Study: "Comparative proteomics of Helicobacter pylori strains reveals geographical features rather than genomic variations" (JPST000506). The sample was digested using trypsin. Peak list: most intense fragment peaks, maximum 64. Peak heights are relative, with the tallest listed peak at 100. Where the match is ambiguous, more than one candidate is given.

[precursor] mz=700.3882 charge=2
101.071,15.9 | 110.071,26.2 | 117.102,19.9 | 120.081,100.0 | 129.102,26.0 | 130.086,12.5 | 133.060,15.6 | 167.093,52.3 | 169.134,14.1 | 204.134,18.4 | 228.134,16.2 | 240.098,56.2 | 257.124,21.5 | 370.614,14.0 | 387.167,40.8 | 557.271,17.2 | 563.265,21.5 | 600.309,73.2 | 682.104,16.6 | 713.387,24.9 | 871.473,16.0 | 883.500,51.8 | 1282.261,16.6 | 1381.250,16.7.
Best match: QQFIGLLGPNGAGK, very likely
Modifications: none
Chemical formula: C63H102N18O18
Cleavages seen: 5 of 13
Observed mass: 1398.762 Da
Explained peaks: 120.081 [immonium F], 600.309 [y_7], 240.098 [b_2-NH3], 883.500 [y_10], 387.167 [b_3-NH3], 129.102 [y_1-H2O], 713.387 [y_8], 257.124 [b_2], 204.134 [y_2], 557.271 [b_5-NH3], 101.071 [a_1], 130.086 [y_1-NH3]